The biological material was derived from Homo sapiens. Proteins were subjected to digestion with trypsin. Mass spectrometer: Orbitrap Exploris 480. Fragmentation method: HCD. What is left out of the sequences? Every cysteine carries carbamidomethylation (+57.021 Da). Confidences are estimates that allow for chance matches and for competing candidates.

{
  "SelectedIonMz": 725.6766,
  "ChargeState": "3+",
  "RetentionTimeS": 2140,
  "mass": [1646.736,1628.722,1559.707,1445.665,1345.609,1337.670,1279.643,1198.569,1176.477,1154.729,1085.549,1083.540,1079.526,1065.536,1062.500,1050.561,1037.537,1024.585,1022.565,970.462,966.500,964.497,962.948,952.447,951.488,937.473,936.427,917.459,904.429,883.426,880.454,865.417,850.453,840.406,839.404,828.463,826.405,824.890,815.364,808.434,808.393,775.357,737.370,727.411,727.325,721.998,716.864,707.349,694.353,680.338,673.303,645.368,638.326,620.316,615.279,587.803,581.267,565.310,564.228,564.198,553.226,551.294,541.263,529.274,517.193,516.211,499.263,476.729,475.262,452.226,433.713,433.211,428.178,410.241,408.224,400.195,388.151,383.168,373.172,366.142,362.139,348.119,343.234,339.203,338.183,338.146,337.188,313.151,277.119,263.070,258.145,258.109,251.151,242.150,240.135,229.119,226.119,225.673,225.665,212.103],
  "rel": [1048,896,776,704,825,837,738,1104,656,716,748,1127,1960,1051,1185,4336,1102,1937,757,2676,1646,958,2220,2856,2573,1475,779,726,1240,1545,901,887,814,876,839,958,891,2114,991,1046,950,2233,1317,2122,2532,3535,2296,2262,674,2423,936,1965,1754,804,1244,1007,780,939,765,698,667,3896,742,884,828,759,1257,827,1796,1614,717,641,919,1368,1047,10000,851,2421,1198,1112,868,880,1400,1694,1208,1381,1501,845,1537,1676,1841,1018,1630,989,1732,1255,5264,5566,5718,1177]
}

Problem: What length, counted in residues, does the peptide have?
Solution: Length: 21 residues.

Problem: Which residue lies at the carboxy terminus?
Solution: T, that is, threonine.

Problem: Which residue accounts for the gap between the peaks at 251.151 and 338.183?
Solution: Difference 87.032, in line with serine (S) (residue mass 87.032).

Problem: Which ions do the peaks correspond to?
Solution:
m/z 240.135: internal-GSI-H2O
m/z 251.151: b2
m/z 258.145: internal-GSI
m/z 313.151: internal-SPQ
m/z 338.183: b3
m/z 339.203: internal-PQL
m/z 362.139: internal-DM[Oxidation]V
m/z 373.172: internal-GSID
m/z 410.241: internal-PQLA
m/z 428.178: internal-DSPQ
m/z 433.211: b9-H2O(2+)
m/z 452.226: b4
m/z 476.729: b10-H2O(2+)
m/z 551.294: b5
m/z 620.316: b6-H2O
m/z 638.326: b6
m/z 673.303: b13(2+)
m/z 707.349: b7-H2O
m/z 808.393: b8-H2O
m/z 815.364: b16-NH3(2+)
m/z 826.405: b8
m/z 865.417: b9-H2O
m/z 883.426: b9
m/z 936.427: b18(2+)
m/z 952.447: b10-H2O
m/z 970.462: b10
m/z 1065.536: b11-H2O
m/z 1083.540: b11
m/z 1198.569: b12
m/z 1345.609: b13
m/z 1559.707: b15
m/z 1628.722: b16-H2O
m/z 1646.736: b16

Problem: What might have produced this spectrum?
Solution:
1. HLSNVSSTGSIDM[Oxidation]VDSPQLAT, probability 0.99